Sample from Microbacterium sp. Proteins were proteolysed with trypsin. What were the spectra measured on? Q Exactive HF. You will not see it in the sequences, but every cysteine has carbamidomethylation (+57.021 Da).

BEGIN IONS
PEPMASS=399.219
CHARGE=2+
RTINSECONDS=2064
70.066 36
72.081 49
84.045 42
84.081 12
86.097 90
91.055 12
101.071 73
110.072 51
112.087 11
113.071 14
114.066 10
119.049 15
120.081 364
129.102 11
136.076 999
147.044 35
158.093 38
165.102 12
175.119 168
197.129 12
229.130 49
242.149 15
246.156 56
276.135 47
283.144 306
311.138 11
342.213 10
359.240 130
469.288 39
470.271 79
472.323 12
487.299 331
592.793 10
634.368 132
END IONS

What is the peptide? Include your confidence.
YAGFLAR
Certainty: highly likely, 95%
Next best: nothing close

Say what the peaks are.
175.119 (y1), 246.156 (y2), 359.240 (y3), 634.368 (y6), 158.093 (y1-NH3), 229.130 (y2-NH3), 342.213 (y3-NH3), 276.135 (int AGF), 86.097 (immonium L/I), 112.087 (immonium R-NH3), 120.081 (immonium F), 136.076 (immonium Y)

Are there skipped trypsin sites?
Count: 0.

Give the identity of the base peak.
That peak, m/z 136.076, is immonium Y: the immonium ion of tyrosine.

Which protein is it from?
Carrier domain-containing protein (MLI01_02680, A0A4Y4B642, Microbacterium maritypicum), residues 421 to 427.